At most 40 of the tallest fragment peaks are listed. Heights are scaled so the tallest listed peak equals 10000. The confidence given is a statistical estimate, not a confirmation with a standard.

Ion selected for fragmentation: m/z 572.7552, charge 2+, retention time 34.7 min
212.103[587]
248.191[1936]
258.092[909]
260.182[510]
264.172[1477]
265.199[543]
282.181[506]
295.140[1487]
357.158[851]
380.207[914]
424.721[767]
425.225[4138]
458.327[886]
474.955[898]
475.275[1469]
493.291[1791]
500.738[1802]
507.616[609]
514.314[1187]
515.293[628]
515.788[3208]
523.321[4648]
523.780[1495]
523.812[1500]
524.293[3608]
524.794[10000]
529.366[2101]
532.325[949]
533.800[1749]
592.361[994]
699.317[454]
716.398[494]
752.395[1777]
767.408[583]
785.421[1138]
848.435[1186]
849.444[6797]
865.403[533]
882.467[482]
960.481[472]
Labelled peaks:
380.207  y3 +NDK[Label:2H(4)]
493.291  y4 +L
592.361  y5 +V
752.395  y6 +C[Carbamidomethyl]
849.444  y7 +P
425.225  y7^2
960.481  y8-NH3
295.140  b3-H3PO4
357.158  internal PC[Carbamidomethyl]V
699.317  internal PC[Carbamidomethyl]VLND
Peptide matches:
1. S[Phospho]QPC[Carbamidomethyl]VLNDK[Label:2H(4)]	confident, 99%
Mods: phosphorylation on S1, carbamidomethylation on C4 and a SILAC label on K9
Theoretical neutral mass: 1143.4933 Da
Precursor error: +2.2 ppm
Explained intensity: 29%
Bond coverage: 5 of 8
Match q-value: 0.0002
Precursor neutral mass: 1143.496 Da
Order taken from the database: S1-Q2, N7-K9

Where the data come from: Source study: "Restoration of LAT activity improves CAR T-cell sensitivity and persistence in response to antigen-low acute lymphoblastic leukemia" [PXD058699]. The biological source of the sample is Homo sapiens. Experimental condition: strain: Jurkat (CD22BBz CAR clone) co-incubated with NALM6; material: cells; time: 15 min co-incubation; extract: phosphopeptides (TiO2 and Fe-NTA enrichment); fraction: high pH fraction 6. For digestion, trypsin was used. The peptide ions were fragmented by HCD; the mass spectrometer was Q Exactive HF-X.